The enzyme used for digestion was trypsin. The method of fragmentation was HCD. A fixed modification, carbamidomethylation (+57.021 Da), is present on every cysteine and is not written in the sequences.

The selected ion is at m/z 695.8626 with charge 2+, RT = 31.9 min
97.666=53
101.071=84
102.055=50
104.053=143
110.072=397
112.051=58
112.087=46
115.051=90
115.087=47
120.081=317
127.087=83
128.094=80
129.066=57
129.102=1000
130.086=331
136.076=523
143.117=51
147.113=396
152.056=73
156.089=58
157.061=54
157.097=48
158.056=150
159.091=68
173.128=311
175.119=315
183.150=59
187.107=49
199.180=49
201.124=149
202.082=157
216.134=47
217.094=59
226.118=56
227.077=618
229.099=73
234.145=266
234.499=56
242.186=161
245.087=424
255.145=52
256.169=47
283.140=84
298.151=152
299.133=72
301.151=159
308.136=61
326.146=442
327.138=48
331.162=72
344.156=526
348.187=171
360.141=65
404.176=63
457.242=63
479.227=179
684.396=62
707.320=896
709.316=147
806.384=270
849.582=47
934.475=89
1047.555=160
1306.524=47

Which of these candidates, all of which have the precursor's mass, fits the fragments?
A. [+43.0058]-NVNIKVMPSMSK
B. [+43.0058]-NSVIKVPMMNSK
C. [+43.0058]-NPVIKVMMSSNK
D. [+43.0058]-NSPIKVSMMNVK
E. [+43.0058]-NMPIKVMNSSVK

B; [+43.0058]-NSVIKVPMMNSK. b and y ions with a match: 3 for A, 13 for B, 3 for C, 3 for D and 2 for E.

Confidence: high
Ion assignments: 104.053 is imm(M); 129.102 is y1-H2O; 130.086 is y1-NH3; 147.113 is y1; 158.056 is b1; 187.107 is internal SV; 202.082 is internal NS; 216.134 is y2-H2O; 217.094 is a2; 227.077 is b2-H2O; 229.099 is internal PM; 234.145 is y2; 242.186 is internal IK; 245.087 is b2; 326.146 is b3-H2O; 331.162 is y3-NH3; 344.156 is b3; 348.187 is y3; 360.141 is internal PMM; 457.242 is b4; 479.227 is y4; 684.396 is b6; 707.320 is y6; 806.384 is y7; 934.475 is y8; 1047.555 is y9